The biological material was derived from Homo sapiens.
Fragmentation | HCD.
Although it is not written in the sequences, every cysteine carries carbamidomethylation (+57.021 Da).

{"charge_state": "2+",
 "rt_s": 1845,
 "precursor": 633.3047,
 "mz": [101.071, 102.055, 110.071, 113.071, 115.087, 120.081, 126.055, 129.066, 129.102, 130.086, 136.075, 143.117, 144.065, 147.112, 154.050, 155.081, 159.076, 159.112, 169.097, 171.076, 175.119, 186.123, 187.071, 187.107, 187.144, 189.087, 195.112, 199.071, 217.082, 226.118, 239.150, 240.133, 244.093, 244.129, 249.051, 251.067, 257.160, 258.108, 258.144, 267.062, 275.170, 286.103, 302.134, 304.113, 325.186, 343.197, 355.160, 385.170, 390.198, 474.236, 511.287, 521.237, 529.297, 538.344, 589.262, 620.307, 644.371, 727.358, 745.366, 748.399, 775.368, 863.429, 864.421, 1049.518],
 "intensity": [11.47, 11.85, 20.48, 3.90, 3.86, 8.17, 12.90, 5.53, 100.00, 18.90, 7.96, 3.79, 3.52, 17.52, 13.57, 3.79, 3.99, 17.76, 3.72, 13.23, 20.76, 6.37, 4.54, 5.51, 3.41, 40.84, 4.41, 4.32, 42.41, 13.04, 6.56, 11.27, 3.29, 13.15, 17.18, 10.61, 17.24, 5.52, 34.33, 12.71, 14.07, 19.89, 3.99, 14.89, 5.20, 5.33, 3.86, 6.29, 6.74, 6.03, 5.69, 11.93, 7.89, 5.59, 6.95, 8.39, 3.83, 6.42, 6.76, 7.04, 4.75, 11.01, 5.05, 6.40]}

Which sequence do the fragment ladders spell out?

The precursor is at m/z 633.3047, its charge is 2+, and its neutral mass is 1264.595 Da.

y ladder as read from the C-terminus, with water plus a proton (19.018) as the base:
y1 147.112: +128.094 = K
y2 275.170: +128.058 = Q
y3 390.198: +115.028 = D
y4 521.237: +131.039 = M
y5 620.307: +99.070 = V
y6 748.399: +128.092 = K
y7 863.429: +115.030 = D
y? 1049.518: +186.089 = possibly W, or S + V
From the last y ion to the intact peptide (MH+): 216.08 = possibly D + T, or E + S

Starting from a proton (1.007), the b series reads from the N-terminus:
b2 217.082: +216.075 = possibly D + T, or E + S
b3 304.113: +87.031 = S
b? 745.366: +441.253 = residues not identified by this step

Joining the ladders at b 304.113 and y 863.429: 99.07 = V

The steps fix (216.075 Da)SVDKVMDQK, where a mass stands for residues that they leave open.

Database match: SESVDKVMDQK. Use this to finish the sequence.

The gap of 216.075 is SE, calculated 216.075.
The peptide's calculated mass is 1264.597 Da.

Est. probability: 99%
Interpreted peaks: y1-H2O+ 129.102, b2+ 217.082, a2+ 189.087, y2-NH3+ 258.144, b3-H2O+ 286.103, y1-NH3+ 130.086, y1+ 147.112, y2-H2O+ 257.160, b3+ 304.113, y2+ 275.170, y4+ 521.237, imm. E 102.055, imm. Q 101.071, y7+ 863.429, y5+ 620.307, y6+ 748.399, b7+ 745.366, y3+ 390.198, b7-H2O+ 727.358, y9+ 1049.518, b4-H2O+ 385.170, internal-DKVM 474.236, internal-VDK 343.197, b2-H2O+ 199.071, internal-SVD 302.134